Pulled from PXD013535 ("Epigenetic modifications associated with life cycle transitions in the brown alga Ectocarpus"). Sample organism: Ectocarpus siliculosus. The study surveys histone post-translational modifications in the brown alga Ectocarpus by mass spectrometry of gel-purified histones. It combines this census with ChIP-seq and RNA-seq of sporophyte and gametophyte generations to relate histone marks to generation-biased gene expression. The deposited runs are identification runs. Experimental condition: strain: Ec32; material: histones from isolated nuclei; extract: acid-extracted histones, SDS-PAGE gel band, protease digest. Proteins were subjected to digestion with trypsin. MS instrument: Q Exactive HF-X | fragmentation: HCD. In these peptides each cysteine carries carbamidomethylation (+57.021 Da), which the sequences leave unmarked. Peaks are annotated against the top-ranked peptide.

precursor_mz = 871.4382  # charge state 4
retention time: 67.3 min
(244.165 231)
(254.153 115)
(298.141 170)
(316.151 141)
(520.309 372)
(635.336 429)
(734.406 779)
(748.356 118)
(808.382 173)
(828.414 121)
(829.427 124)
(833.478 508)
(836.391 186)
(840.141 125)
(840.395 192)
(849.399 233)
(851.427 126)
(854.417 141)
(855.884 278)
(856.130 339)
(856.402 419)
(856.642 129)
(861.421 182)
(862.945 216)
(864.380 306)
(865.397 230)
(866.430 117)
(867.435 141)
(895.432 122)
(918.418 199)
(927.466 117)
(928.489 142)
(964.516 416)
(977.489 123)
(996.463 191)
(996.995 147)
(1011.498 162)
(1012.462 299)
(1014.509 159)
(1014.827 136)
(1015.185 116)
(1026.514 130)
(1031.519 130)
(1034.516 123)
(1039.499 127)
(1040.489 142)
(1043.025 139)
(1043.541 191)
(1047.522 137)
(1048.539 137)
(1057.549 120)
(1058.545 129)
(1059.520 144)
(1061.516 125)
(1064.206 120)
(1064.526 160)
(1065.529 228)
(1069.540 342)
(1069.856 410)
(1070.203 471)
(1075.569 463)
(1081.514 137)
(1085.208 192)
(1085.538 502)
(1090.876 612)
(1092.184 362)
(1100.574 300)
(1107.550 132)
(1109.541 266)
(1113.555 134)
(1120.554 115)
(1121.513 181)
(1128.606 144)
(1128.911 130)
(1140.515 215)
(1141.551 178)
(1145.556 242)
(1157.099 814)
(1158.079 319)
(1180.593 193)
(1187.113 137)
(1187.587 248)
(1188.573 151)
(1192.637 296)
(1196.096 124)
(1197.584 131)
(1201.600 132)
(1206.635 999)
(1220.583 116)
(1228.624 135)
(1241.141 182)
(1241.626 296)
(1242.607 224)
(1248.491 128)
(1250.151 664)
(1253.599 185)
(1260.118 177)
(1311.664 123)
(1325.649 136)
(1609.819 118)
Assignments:
  520.309 y5
  635.336 y6
  734.406 y7
  748.356 y14-NH3²⁺
  833.478 y8
  927.466 y26³⁺
  964.516 y9
  977.489 b18-NH3²⁺
  1011.498 y19²⁺
  1014.509 y28³⁺
  1059.520 b19²⁺
  1070.203 b30³⁺
  1090.876 y30³⁺
  1113.555 b10-NH3
  1141.551 y21²⁺
  1145.556 b21²⁺
  1187.587 b22-NH3²⁺
  1196.096 b22²⁺
  1201.600 b11
  1241.626 y23²⁺
  1260.118 b23²⁺
  1325.649 b24²⁺
What it could be: {"VINDNFGIKEALM[Oxidation]TTVHAM[Oxidation]TATQMVVDGTSKK": "90%"}
Mods: oxidation on M13 and oxidation on M19 | Elemental formula: C148H248N40O50S3 | Calculated mass: 3481.7255 Da | Precursor mass error: -0.5 ppm | Cleavages seen: 15 of 31 | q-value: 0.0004 | From protein: Glyceraldehyde-3-phosphate dehydrogenase (GAP, D7FSU9) | Protein positions: 205-236 | Taxon: Ectocarpus siliculosus | Neutral mass: 3481.724 Da